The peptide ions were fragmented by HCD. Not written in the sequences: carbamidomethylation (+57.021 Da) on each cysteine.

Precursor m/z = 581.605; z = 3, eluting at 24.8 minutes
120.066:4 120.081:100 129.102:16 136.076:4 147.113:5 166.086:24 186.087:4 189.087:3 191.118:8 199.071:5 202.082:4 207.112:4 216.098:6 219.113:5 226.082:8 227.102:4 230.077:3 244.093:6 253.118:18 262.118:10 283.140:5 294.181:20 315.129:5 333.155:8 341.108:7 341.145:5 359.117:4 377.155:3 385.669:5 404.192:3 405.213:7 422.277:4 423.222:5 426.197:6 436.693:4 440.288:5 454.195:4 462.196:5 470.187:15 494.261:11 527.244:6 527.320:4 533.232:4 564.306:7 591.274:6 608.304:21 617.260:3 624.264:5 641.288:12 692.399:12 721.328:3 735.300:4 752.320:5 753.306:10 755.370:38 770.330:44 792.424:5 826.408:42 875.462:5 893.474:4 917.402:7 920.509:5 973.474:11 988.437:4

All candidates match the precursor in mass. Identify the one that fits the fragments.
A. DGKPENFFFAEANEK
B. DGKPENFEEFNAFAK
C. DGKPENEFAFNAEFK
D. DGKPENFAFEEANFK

DGKPENEFAFNAEFK, labeled C.

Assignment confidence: 0.99
Ions assigned: 120.081 -> immonium F, 770.330 -> b7, 826.408 -> y7, 755.370 -> y6, 608.304 -> y5, 294.181 -> y2, 129.102 -> y1-H2O, 470.187 -> internal-PENE, 641.288 -> b6, 494.261 -> y4, 973.474 -> y8, 753.306 -> b7-NH3, 262.118 -> internal-FN, 191.118 -> internal-FA-CO, 333.155 -> internal-AFN, 226.082 -> internal-EN-H2O, 917.402 -> b8, 405.213 -> y3-H2O, 216.098 -> internal-EN-CO, 244.093 -> internal-EN, 527.244 -> b5, 591.274 -> y5-NH3, 219.113 -> internal-FA, 315.129 -> internal-NAE, 423.222 -> y3, 147.113 -> y1, 341.145 -> internal-PEN, 624.264 -> b6-NH3, 462.196 -> internal-NEFA, 752.320 -> b7-H2O, 283.140 -> b3-H2O, 385.669 -> b7++, 186.087 -> internal-NA, 227.102 -> internal-PE, 988.437 -> b9, 617.260 -> internal-PENEF, 404.192 -> internal-AFNA, 377.155 -> b7-NH3++